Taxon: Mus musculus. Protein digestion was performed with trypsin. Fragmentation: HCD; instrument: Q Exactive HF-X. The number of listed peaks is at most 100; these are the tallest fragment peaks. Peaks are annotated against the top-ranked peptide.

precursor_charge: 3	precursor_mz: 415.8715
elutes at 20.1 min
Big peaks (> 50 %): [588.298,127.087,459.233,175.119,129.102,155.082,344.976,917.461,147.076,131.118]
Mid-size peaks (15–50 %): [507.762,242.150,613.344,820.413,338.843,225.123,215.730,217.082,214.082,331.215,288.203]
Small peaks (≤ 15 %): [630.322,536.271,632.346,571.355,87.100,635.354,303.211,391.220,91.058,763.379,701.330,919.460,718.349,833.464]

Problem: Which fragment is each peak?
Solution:
175.119  y1 +R
303.211  y2 +K
632.346  y5 +SNQ
763.379  y6 +M
820.413  y7 +G
917.461  y8 +P
459.233  y8 2+
507.762  y9 2+ +P
338.843  y9 3+
536.271  y10 2+ +G
214.082  b3-H2O
147.076  a2

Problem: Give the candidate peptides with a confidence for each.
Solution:
* SSGPPGMSNQKR, confident, 99%